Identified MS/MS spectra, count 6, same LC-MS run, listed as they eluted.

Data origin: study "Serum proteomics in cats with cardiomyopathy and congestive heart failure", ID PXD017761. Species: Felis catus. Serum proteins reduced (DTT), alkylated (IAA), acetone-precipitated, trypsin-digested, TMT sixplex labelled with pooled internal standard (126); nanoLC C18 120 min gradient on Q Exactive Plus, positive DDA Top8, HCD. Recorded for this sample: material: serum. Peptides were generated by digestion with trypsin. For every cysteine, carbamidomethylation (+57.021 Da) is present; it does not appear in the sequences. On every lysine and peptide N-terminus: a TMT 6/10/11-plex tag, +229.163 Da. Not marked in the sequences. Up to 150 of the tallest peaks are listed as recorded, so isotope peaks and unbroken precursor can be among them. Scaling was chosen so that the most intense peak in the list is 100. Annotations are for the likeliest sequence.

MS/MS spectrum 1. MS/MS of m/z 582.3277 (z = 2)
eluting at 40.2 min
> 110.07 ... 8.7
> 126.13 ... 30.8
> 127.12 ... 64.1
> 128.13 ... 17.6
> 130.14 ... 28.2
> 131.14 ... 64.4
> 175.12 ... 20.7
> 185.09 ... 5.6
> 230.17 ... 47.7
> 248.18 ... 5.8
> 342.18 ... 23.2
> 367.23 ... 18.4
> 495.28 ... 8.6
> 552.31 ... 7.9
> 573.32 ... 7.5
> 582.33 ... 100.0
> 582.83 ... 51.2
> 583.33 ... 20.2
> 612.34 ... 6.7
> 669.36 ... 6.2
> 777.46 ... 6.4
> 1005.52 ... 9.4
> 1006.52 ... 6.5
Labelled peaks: 175.12 -> y1 +R, 612.34 -> y6, 669.36 -> y7 +G, 367.23 -> b1 +H, 495.28 -> b2 +Q, 552.31 -> b3 +G, 342.18 -> y3-NH3, 573.32 -> parent-H2O++, 185.09 -> int. PS, 110.07 -> immonium H, 230.17 -> cleaved tag, 126.13 -> reporter ion, 127.12 -> reporter ion, 128.13 -> reporter ion, 130.14 -> reporter ion, 131.14 -> reporter ion
Best candidate: HQGPGVPSR (very high)
Mods: only the fixed ones
Bonds covered: 4 of 8
Order not shown by the fragments: P4-S8

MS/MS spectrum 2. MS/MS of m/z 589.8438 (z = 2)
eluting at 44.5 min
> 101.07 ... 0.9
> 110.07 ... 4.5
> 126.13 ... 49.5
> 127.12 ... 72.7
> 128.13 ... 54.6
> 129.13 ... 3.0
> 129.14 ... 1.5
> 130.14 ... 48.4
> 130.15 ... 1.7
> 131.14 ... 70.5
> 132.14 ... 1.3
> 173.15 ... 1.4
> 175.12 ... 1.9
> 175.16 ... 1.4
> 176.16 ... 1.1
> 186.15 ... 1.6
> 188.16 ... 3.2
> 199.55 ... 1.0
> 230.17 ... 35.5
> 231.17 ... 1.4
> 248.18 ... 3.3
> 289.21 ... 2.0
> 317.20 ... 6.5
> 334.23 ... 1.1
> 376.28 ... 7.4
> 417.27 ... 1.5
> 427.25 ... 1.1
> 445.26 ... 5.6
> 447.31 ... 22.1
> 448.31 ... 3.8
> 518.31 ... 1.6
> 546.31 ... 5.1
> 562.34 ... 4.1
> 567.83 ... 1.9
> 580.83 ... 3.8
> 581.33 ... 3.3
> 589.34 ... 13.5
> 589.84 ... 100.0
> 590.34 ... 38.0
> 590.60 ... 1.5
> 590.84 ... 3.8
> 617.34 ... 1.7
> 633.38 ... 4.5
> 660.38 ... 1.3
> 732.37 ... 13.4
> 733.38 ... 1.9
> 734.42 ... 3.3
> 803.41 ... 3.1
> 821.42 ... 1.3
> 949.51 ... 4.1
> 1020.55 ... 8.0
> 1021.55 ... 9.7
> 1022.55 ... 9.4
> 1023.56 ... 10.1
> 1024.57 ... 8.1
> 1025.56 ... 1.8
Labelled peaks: 376.28 -> y1 +K, 447.31 -> y2 +A, 562.34 -> y3 +D, 633.38 -> y4 +A, 734.42 -> y5 +T, 317.20 -> b1 +S, 445.26 -> b2 +Q, 546.31 -> b3 +T, 617.34 -> b4 +A, 732.37 -> b5 +D, 803.41 -> b6 +A, 427.25 -> b2-H2O, 289.21 -> a1, 417.27 -> a2, 518.31 -> a3, 580.83 -> parent-H2O++, 589.84 -> parent++, 101.07 -> immonium Q, 230.17 -> cleaved tag, 126.13 -> reporter ion, 127.12 -> reporter ion, 128.13 -> reporter ion, 129.13 -> reporter ion, 129.14 -> reporter ion, 130.14 -> reporter ion, 131.14 -> reporter ion, 132.14 -> reporter ion isotope, 231.17 -> cleaved tag isotope, 448.31 -> y2 isotope, 581.33 -> parent-H2O++ isotope, 590.34 -> parent++ isotope, 590.84 -> parent++ 2nd isotope, 733.38 -> b5 isotope
Best candidate: SQTADAK (very high)
Mods: only the fixed ones
Bonds covered: 6 of 6
Order not shown by the fragments: none

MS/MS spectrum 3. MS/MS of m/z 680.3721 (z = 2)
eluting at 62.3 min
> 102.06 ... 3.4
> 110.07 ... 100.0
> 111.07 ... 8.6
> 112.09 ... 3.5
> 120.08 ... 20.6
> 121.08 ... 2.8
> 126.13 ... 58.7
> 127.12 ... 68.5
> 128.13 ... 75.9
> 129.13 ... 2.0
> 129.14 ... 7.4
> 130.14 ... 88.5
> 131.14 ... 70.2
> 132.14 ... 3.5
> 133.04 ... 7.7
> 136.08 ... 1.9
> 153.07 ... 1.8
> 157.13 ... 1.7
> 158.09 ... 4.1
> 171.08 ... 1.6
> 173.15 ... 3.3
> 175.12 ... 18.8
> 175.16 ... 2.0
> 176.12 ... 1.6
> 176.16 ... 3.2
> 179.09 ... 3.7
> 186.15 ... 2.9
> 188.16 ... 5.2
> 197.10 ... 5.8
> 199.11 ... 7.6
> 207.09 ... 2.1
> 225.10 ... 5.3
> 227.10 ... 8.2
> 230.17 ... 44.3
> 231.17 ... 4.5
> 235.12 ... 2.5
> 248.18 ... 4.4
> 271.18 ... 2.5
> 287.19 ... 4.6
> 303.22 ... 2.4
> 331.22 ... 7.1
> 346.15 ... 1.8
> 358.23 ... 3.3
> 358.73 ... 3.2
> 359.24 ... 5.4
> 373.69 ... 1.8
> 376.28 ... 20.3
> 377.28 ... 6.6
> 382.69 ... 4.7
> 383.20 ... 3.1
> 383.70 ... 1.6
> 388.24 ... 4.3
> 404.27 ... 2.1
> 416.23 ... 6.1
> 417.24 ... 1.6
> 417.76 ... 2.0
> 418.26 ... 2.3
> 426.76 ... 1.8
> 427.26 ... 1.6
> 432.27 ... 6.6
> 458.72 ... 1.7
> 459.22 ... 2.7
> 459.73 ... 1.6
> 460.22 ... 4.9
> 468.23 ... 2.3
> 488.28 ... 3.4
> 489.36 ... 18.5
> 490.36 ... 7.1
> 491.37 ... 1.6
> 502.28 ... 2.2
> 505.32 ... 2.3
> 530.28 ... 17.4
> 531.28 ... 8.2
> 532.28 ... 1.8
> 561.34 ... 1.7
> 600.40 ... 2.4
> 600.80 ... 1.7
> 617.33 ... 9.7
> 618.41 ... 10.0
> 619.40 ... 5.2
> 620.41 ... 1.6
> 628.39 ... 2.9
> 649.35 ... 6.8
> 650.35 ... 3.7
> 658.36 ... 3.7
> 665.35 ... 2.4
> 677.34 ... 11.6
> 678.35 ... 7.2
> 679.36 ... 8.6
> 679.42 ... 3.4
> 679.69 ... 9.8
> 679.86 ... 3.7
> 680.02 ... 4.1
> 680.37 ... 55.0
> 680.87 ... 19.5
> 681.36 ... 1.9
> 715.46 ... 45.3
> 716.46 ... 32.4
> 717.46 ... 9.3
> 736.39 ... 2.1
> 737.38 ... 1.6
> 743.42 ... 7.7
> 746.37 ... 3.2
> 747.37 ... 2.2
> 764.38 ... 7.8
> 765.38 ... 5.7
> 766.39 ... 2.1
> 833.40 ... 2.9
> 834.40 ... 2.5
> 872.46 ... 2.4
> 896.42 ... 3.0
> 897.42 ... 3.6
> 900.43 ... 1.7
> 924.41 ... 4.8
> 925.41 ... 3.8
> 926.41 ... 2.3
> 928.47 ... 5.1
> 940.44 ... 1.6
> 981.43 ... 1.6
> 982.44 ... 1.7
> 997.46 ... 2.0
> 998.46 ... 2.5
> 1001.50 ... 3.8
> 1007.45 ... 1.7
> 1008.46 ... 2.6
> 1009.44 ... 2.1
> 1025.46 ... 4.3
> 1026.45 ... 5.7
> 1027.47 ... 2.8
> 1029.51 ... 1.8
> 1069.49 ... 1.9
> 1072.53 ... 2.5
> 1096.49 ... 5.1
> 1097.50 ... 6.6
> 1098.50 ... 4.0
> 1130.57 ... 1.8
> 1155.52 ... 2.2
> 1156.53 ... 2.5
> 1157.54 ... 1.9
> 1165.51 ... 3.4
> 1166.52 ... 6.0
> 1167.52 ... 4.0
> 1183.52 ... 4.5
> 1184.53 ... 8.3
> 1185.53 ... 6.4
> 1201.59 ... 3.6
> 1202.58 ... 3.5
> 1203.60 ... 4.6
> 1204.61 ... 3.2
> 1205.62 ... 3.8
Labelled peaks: 175.12 -> y1 +R, 359.24 -> y3 +AL, 488.28 -> y4 +E, 617.33 -> y5 +E, 928.47 -> y8 +PVD, 1029.51 -> y9 +T, 331.22 -> b1 +T, 432.27 -> b2 +T, 628.39 -> b4 +PV, 743.42 -> b5 +D, 872.46 -> b6 +E, 1001.50 -> b7 +E, 1072.53 -> b8 +A, 158.09 -> y1-NH3, 271.18 -> y2-NH3, 303.22 -> a1, 404.27 -> a2, 600.40 -> a4, 680.37 -> parent++, 102.06 -> immonium E, 112.09 -> immonium R-NH3, 230.17 -> cleaved tag, 126.13 -> reporter ion, 127.12 -> reporter ion, 128.13 -> reporter ion, 129.13 -> reporter ion, 129.14 -> reporter ion, 130.14 -> reporter ion, 131.14 -> reporter ion, 132.14 -> reporter ion isotope, 176.12 -> y1 isotope, 231.17 -> cleaved tag isotope, 680.87 -> parent++ isotope, 681.36 -> parent++ 2nd isotope
Best candidate: TTPVDEEALR (high)
Mods: only the fixed ones
Bonds covered: 8 of 9
Order not shown by the fragments: P3-V4

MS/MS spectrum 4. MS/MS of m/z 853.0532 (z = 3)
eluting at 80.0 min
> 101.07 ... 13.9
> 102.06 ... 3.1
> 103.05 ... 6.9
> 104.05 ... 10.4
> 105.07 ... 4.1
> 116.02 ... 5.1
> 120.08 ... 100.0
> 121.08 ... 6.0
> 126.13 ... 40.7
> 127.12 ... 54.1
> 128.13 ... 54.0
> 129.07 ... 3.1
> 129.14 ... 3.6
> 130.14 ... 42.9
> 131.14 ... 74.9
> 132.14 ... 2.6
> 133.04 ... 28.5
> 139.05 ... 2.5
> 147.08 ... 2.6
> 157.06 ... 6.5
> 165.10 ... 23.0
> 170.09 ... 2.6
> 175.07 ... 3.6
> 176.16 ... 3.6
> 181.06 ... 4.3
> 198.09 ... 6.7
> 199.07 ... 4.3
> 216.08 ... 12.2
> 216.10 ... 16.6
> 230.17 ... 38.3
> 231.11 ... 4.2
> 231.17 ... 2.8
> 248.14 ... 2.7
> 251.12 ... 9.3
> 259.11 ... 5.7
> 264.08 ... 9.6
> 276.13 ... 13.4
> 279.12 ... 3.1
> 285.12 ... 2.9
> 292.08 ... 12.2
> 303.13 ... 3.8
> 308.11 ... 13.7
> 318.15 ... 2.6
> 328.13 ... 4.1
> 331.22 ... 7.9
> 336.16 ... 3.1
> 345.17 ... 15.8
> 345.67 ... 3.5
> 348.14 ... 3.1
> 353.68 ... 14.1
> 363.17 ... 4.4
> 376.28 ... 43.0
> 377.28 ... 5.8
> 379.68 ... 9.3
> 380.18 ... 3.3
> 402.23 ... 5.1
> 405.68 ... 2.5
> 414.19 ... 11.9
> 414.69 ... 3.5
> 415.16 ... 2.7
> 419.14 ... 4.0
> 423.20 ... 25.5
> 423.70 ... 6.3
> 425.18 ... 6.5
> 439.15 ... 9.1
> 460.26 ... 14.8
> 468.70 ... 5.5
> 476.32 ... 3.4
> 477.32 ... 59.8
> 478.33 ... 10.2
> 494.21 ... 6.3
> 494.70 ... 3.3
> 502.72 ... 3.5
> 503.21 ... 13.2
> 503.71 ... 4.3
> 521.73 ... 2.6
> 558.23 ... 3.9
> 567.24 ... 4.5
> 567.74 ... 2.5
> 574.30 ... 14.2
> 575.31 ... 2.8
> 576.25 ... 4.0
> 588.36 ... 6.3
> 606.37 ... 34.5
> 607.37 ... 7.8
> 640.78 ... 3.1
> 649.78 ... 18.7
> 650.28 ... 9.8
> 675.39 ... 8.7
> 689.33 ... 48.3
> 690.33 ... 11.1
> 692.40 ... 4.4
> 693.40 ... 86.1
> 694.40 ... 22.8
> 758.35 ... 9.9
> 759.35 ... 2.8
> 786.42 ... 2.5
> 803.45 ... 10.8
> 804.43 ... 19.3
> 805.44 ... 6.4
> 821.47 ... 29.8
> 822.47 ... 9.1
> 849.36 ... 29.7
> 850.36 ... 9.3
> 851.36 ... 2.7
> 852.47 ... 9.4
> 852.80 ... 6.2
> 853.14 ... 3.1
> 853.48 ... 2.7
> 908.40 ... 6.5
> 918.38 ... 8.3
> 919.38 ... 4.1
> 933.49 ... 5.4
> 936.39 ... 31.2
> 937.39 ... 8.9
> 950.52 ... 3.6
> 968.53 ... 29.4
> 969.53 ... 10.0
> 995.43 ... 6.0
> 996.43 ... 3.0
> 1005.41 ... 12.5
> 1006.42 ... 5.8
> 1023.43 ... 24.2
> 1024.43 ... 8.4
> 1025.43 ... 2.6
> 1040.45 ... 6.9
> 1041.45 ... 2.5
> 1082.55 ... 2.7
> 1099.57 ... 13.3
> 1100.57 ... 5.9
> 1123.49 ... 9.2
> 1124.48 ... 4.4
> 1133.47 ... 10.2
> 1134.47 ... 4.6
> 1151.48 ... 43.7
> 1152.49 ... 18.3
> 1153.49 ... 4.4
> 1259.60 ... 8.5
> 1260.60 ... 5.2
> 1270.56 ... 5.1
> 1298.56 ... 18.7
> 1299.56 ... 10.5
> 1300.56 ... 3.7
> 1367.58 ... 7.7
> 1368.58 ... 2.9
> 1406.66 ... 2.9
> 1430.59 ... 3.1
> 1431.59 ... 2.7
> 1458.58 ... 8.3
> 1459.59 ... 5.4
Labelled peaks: 376.28 -> y1 +K, 477.32 -> y2 +T, 606.37 -> y3 +E, 693.40 -> y4 +S, 968.53 -> y6 +FQ, 1099.57 -> y7 +M, 1259.60 -> y8 +C, 1406.66 -> y9 +F, 331.22 -> b1 +T, 460.26 -> b2 +E, 574.30 -> b3 +N, 689.33 -> b4 +D, 849.36 -> b5 +C, 936.39 -> b6 +S, 1023.43 -> b7 +S, 1151.48 -> b8 +Q, 1298.56 -> b9 +F, 1458.58 -> b10 +C, 588.36 -> y3-H2O, 675.39 -> y4-H2O, 803.45 -> y5-H2O, 804.43 -> y5-NH3, 402.23 -> y5-H2O++, 950.52 -> y6-H2O, 1082.55 -> y7-NH3, 1040.45 -> y15-H2O++, 918.38 -> b6-H2O, 1005.41 -> b7-H2O, 1133.47 -> b8-H2O, 908.40 -> a6, 995.43 -> a7, 1123.49 -> a8, 1270.56 -> a9, 1430.59 -> a10, 147.08 -> int. SS-CO, 157.06 -> int. SS-H2O, 175.07 -> int. SS, 198.09 -> int. SQ-H2O, 216.10 -> int. SQ, 248.14 -> int. QF-CO, 251.12 -> int. MF-CO, 264.08 -> int. CM-CO, 276.13 -> int. QF, 279.12 -> int. MF, 285.12 -> int. SSQ-H2O, 292.08 -> int. CM, 303.13 -> int. SSQ, 308.11 -> int. FC, 363.17 -> int. SQF, 439.15 -> int. FCM, 494.21 -> int. MFQS, 101.07 -> immonium Q, 102.06 -> immonium E, 104.05 -> immonium M, 120.08 -> immonium F, 133.04 -> immonium C(cam), 230.17 -> cleaved tag, 126.13 -> reporter ion, 127.12 -> reporter ion, 128.13 -> reporter ion, 129.14 -> reporter ion, 130.14 -> reporter ion, 131.14 -> reporter ion, 121.08 -> immonium F isotope, 132.14 -> reporter ion isotope, 231.17 -> cleaved tag isotope, 377.28 -> y1 isotope, 478.33 -> y2 isotope, 575.31 -> b3 isotope, 607.37 -> y3 isotope, 690.33 -> b4 isotope, 694.40 -> y4 isotope, 805.44 -> y5-NH3 isotope, 850.36 -> b5 isotope, 919.38 -> b6-H2O isotope, 937.39 -> b6 isotope, 969.53 -> y6 isotope, 996.43 -> a7 isotope, 1006.42 -> b7-H2O isotope, 1024.43 -> b7 isotope, 1025.43 -> b7 2nd isotope, 1100.57 -> y7 isotope, 1134.47 -> b8-H2O isotope, 1152.49 -> b8 isotope, 1153.49 -> b8 2nd isotope, 1260.60 -> y8 isotope, 1299.56 -> b9 isotope, 1300.56 -> b9 2nd isotope, 1431.59 -> a10 isotope, 1459.59 -> b10 isotope
Best candidate: TENDCSSQFCMFQSETK (very high)
Mods: only the fixed ones
Bonds covered: 15 of 16
Order not shown by the fragments: F12-Q13

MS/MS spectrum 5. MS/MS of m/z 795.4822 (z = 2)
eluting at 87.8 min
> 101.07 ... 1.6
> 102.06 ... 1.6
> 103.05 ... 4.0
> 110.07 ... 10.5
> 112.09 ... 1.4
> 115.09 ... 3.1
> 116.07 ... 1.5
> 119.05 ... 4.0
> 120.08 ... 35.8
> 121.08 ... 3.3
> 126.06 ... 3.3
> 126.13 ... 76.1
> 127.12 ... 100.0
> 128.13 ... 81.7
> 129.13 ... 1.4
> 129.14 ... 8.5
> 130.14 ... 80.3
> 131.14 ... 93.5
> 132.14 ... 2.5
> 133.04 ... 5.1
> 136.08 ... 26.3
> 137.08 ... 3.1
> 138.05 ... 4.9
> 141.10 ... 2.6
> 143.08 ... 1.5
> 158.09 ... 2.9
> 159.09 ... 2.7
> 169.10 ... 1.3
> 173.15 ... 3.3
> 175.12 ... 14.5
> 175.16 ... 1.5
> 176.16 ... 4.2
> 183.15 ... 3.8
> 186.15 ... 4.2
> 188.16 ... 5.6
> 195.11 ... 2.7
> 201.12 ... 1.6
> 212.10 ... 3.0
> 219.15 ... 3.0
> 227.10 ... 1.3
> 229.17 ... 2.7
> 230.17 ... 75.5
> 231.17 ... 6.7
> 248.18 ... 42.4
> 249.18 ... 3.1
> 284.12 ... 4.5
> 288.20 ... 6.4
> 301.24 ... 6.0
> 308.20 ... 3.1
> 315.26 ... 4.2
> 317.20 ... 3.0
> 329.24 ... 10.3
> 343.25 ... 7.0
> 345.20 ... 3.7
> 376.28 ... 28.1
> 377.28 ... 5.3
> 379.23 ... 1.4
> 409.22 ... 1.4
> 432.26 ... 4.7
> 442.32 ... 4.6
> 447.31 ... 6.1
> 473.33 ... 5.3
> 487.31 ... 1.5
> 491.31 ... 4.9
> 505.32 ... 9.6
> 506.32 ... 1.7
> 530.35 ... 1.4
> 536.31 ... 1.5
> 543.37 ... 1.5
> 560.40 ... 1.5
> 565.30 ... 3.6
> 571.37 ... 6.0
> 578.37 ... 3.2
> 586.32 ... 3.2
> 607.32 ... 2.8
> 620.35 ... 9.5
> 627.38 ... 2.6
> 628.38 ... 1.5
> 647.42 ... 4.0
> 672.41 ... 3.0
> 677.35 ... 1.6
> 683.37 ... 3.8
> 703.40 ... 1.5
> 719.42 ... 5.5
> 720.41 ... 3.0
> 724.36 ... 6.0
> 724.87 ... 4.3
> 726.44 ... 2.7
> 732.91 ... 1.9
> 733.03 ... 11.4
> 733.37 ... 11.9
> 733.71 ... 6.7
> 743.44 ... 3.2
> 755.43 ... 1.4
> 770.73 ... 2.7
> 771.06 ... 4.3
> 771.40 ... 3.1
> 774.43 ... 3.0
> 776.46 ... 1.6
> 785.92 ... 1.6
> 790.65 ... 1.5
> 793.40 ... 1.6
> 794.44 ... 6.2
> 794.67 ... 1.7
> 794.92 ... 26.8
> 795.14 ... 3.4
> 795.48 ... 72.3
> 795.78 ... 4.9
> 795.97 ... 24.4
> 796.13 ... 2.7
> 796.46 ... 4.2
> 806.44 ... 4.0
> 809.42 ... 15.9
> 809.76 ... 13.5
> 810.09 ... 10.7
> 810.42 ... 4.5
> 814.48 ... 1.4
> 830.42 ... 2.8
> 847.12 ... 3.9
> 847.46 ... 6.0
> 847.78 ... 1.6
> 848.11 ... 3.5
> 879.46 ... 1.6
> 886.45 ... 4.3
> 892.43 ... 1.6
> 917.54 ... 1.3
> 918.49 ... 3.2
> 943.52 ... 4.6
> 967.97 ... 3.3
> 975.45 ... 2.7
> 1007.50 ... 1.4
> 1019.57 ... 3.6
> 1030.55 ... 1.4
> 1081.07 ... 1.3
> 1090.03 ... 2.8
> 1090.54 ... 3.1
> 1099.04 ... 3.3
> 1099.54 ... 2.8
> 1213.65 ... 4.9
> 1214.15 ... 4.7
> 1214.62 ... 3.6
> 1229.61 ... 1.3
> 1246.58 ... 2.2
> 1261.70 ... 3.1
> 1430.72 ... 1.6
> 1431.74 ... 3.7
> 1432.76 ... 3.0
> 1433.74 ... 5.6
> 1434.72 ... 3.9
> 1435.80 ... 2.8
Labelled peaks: 376.28 -> y1 +K, 447.31 -> y2 +A, 560.40 -> y3 +L, 647.42 -> y4 +S, 776.46 -> y5 +E, 1019.57 -> y8 +TAA, 1261.70 -> y10 +LE, 329.24 -> b1 +V, 442.32 -> b2 +L, 571.37 -> b3 +E, 672.41 -> b4 +T, 743.44 -> b5 +A, 814.48 -> b6 +A, 943.52 -> b7 +E, 1030.55 -> b8 +S, 301.24 -> a1, 543.37 -> a3, 795.48 -> parent++, 102.06 -> immonium E, 230.17 -> cleaved tag, 126.13 -> reporter ion, 127.12 -> reporter ion, 128.13 -> reporter ion, 129.13 -> reporter ion, 129.14 -> reporter ion, 130.14 -> reporter ion, 131.14 -> reporter ion, 132.14 -> reporter ion isotope, 231.17 -> cleaved tag isotope, 377.28 -> y1 isotope
Best candidate: VLETAAESLAK (high)
Mods: only the fixed ones
Bonds covered: 10 of 10
Order not shown by the fragments: none

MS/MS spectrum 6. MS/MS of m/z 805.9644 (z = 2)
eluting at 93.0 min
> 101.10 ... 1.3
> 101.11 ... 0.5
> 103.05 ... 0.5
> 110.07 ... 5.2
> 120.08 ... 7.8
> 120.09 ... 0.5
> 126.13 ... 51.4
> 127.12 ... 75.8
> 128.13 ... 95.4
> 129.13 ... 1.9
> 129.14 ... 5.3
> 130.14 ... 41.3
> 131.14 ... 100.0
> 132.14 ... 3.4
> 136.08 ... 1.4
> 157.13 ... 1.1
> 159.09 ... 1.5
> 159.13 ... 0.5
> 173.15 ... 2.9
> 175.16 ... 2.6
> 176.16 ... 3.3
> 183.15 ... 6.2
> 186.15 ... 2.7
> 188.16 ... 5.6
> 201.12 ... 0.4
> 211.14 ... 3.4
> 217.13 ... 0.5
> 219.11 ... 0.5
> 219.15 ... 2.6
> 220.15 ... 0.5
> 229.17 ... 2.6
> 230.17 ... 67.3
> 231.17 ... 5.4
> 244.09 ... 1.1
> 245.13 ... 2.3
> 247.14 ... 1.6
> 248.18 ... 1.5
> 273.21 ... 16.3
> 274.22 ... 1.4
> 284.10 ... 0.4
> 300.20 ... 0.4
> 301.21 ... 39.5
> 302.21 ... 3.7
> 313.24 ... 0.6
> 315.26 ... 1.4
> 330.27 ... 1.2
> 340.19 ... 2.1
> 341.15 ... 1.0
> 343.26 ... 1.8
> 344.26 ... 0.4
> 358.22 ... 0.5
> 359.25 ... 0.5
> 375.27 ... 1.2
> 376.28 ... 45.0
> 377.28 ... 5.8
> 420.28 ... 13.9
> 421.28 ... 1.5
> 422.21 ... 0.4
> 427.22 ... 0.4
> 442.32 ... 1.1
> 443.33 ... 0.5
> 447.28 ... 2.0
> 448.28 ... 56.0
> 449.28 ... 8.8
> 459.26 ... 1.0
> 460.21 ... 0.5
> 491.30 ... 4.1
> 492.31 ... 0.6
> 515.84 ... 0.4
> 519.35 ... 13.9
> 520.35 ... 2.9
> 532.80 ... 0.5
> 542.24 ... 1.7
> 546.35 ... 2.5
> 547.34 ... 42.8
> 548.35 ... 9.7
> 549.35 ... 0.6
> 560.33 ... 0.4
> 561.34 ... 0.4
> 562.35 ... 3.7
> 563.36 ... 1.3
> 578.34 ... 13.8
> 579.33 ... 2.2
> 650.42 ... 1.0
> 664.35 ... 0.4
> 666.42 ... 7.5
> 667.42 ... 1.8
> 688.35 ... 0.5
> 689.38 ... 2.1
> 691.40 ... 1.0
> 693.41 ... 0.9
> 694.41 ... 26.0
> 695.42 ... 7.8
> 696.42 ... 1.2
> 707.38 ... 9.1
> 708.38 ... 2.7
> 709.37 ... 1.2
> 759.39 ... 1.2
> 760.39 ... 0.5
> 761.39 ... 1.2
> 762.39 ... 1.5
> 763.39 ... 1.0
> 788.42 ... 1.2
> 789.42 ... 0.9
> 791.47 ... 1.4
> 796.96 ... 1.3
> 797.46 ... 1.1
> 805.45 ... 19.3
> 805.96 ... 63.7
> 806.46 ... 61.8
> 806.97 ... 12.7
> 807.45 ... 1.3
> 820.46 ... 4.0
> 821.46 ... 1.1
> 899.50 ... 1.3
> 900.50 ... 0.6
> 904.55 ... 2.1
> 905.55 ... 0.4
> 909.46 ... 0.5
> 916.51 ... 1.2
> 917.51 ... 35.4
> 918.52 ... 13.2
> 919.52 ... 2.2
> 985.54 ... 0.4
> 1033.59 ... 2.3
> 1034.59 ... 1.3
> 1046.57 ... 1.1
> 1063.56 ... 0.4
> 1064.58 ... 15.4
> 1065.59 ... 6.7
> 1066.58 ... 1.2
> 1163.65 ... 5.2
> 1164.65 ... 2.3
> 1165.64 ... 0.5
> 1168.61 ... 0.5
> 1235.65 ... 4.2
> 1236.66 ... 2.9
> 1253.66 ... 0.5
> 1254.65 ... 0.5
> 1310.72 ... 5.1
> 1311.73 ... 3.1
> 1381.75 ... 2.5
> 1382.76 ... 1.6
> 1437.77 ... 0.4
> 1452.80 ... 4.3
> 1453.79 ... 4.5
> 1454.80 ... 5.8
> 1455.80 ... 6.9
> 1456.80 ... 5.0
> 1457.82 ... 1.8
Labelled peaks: 376.28 -> y1 +K, 491.30 -> y2 +D, 578.34 -> y3 +S, 707.38 -> y4 +E, 820.46 -> y5 +I, 917.51 -> y6 +P, 459.26 -> y6++, 1064.58 -> y7 +F, 532.80 -> y7++, 1163.65 -> y8 +V, 1310.72 -> y9 +F, 301.21 -> b1 +A, 448.28 -> b2 +F, 547.34 -> b3 +V, 694.41 -> b4 +F, 791.47 -> b5 +P, 904.55 -> b6 +I, 1033.59 -> b7 +E, 1235.65 -> b9 +SD, 359.25 -> y1-NH3, 560.33 -> y3-H2O, 899.50 -> y6-H2O, 1046.57 -> y7-H2O, 273.21 -> a1, 420.28 -> a2, 519.35 -> a3, 666.42 -> a4, 796.96 -> parent-H2O++, 805.96 -> parent++, 183.15 -> int. PI-CO, 211.14 -> int. PI, 217.13 -> int. FP-CO, 219.15 -> int. FV-CO, 245.13 -> int. FP, 247.14 -> int. FV, 340.19 -> int. PIE, 358.22 -> int. FPI, 427.22 -> int. PIES, 542.24 -> int. PIESD, 120.08 -> immonium F, 230.17 -> cleaved tag, 126.13 -> reporter ion, 127.12 -> reporter ion, 128.13 -> reporter ion, 129.13 -> reporter ion, 129.14 -> reporter ion, 130.14 -> reporter ion, 131.14 -> reporter ion, 132.14 -> reporter ion isotope, 220.15 -> int. FV-CO isotope, 231.17 -> cleaved tag isotope, 274.22 -> a1 isotope, 302.21 -> b1 isotope, 377.28 -> y1 isotope, 421.28 -> a2 isotope, 449.28 -> b2 isotope, 492.31 -> y2 isotope, 520.35 -> a3 isotope, 548.35 -> b3 isotope, 549.35 -> b3 2nd isotope, 579.33 -> y3 isotope, 667.42 -> a4 isotope, 695.42 -> b4 isotope, 696.42 -> b4 2nd isotope, 708.38 -> y4 isotope, 797.46 -> parent-H2O++ isotope, 806.46 -> parent++ isotope, 806.97 -> parent++ 2nd isotope, 821.46 -> y5 isotope, 900.50 -> y6-H2O isotope, 905.55 -> b6 isotope, 918.52 -> y6 isotope, 919.52 -> y6 2nd isotope, 1034.59 -> b7 isotope, 1065.59 -> y7 isotope, 1164.65 -> y8 isotope, 1236.66 -> b9 isotope, 1311.73 -> y9 isotope
Best candidate: AFVFPIESDK (very high)
Mods: only the fixed ones
Bonds covered: 9 of 9
Order not shown by the fragments: none